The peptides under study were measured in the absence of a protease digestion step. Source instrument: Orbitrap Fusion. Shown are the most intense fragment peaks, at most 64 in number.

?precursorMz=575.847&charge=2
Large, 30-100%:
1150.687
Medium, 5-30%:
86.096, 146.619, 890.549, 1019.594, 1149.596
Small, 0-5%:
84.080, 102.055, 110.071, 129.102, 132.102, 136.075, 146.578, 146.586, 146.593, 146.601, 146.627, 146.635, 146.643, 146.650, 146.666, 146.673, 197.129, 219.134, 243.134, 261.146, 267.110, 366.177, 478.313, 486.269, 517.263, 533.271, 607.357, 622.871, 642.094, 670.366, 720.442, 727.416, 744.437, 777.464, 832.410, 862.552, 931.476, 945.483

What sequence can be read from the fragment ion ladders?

The neutral mass calculated from the precursor m/z 575.847 and charge 2+ is 1149.679 Da.

b ladder (N-terminus first), start = proton (1.007):
b? 478.313: +477.306 = a gap that this step does not resolve
b? 607.357: +129.044 = E
b? 720.442: +113.085 = L/I
b? 777.464: +57.022 = G
b? 890.549: +113.085 = L/I
b? 1019.594: +129.045 = E
The last b ion falls 113.08 short of MH+ minus water, which corresponds to L/I

Result: [gap 477.306]ELGLEL, incomplete where a mass is shown. Read L as L or I.

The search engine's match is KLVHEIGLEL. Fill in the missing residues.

- KLVH: calculated 477.306, observed 477.306
The peptide's calculated mass is 1149.676 Da.

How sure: 0.99
Fragment annotation:
84.080 → imm K-NH3
86.096 → imm L/I
102.055 → imm E
110.071 → imm H
132.102 → y1
243.134 → y2-H2O
261.146 → y2
478.313 → b4
607.357 → b5
720.442 → b6
777.464 → b7
862.552 → a8
890.549 → b8
1019.594 → b9
1150.687 → prec